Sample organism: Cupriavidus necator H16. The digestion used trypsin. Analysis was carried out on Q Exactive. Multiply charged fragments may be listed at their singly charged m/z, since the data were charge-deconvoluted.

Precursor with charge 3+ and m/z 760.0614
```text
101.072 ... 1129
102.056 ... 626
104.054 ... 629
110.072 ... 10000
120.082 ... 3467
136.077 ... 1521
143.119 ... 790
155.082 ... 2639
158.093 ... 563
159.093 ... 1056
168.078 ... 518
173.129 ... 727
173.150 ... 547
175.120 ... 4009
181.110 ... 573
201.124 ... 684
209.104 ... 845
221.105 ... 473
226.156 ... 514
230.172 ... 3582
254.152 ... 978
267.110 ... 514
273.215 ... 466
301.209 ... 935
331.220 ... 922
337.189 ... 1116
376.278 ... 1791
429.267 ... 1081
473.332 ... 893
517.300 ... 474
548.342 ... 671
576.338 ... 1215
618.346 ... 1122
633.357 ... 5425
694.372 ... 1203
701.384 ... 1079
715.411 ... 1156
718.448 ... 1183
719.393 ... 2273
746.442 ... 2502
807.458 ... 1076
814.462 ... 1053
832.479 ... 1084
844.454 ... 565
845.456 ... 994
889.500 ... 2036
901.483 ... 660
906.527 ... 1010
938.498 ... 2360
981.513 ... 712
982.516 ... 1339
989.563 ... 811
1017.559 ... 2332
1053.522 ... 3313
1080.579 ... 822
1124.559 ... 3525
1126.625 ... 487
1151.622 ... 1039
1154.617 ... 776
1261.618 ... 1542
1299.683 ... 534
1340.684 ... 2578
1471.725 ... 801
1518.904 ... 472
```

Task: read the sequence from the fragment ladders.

The precursor ion (m/z 760.0614, charge 3+) has a neutral mass of 2277.162 Da.

Reading from the C-terminal end, the y series starts at water plus a proton (19.018):
y1 175.120: +156.102 = R
y? 694.372: +519.252 = residues not identified by this step
y? 807.458: +113.086 = L/I
y? 938.498: +131.040 = M
y? 1053.522: +115.024 = D
y? 1124.559: +71.037 = A
y? 1261.618: +137.059 = H
From the final y ion to the full peptide (MH+): 1016.55 = residues not identified by this step

Take a proton (1.007) as the start and read the b series from the N-terminus:
b1 331.220: +330.213 = T with the terminal +229.16
b2 517.300: +186.080 = W
b3 618.346: +101.046 = T
b4 719.393: +101.047 = T
b5 832.479: +113.086 = L/I
b6 889.500: +57.021 = G
b7 1017.559: +128.059 = Q
b8 1154.617: +137.058 = H
b? 1340.684: +186.067 = maybe W, or A + D, or E + G; order not shown
b? 1471.725: +131.041 = M

So far the sequence reads [+229.1629]-TWTTLGQHADML<gap 519.252>R, with masses in place of the unread parts. Any L could be I.

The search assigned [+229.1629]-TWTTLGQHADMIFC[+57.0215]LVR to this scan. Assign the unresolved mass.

519.252: FC[+57.0215]LV, 519.252 by calculation
Its calculated mass is 2277.160 Da, and the precursor gives 2277.162.

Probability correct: 0.99
Peaks accounted for: 101.072 (imm(Q)), 104.054 (imm(M)), 110.072 (imm(H)), 120.082 (imm(F)), 158.093 (y1-NH3), 159.093 (imm(W)), 175.120 (y1), 181.110 (int HA-CO), 209.104 (int HA), 230.172 (whole tag), 331.220 (b1), 517.300 (b2), 618.346 (b3), 694.372 (y5), 701.384 (b4-H2O), 719.393 (b4), 807.458 (y6), 814.462 (b5-H2O), 832.479 (b5), 889.500 (b6), 938.498 (y7), 989.563 (a7), 1017.559 (b7), 1053.522 (y8), 1124.559 (y9), 1126.625 (a8), 1154.617 (b8), 1261.618 (y10), 1340.684 (b10), 1471.725 (b11)